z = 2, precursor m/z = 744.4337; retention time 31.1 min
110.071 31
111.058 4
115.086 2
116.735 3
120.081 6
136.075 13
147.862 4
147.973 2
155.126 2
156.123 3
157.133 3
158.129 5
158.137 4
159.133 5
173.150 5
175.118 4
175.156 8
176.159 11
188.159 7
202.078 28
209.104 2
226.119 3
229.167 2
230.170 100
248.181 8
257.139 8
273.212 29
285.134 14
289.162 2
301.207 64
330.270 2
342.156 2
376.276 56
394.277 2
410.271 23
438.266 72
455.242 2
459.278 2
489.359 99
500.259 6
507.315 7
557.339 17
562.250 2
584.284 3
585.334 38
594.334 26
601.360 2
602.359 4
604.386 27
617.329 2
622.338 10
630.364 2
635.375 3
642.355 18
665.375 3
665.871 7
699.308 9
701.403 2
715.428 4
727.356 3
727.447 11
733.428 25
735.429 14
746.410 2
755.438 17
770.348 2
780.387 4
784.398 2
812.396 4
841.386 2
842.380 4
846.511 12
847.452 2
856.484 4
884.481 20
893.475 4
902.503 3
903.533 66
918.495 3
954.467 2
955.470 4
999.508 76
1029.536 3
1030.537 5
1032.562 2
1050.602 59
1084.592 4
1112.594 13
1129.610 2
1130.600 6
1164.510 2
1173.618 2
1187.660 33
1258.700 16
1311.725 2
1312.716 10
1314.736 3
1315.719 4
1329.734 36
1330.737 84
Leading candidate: (tmt)-AHFGLEDIK(tmt)
Estimated confidence: high
Other contenders: none
Modifications: a TMT 6/10/11-plex tag on the N-terminus and a TMT 6/10/11-plex tag on K9
Chemical formula: C63[13C]8H112N14[15N]2O18
Precursor mass error: -1.4 ppm
Cleavages seen: 8 of 8
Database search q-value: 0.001
Residues whose order the peaks leave open: none
Assignments:
110.071	imm. H
120.081	imm. F
230.170	cleaved tag
257.139	int(HF-CO)
273.212	a1
285.134	int(HF)
301.207	b1
342.156	int(HFG)
376.276	y1
410.271	a2
438.266	b2
455.242	int(HFGL)
489.359	y2
500.259	b7(2+)
557.339	a3
585.334	b3
594.334	y8(2+)
604.386	y3
642.355	b4
727.447	a5
733.428	y4
735.429	precursor-H2O(2+)
755.438	b5
846.511	y5
856.484	a6
884.481	b6
903.533	y6
999.508	b7
1050.602	y7
1084.592	a8
1112.594	b8
1187.660	y8

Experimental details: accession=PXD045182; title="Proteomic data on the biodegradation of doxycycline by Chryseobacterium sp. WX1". Sample source (organism): Chryseobacterium sp. P567. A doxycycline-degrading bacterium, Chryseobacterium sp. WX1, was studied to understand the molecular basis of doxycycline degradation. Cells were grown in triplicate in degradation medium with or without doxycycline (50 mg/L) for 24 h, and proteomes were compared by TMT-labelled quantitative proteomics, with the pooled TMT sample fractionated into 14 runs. Sample conditions: strain: WX1; material: cells; time: 24 h; medium: doxycycline degradation medium. The protease here was trypsin. Measured on Orbitrap Exploris 480 (HCD).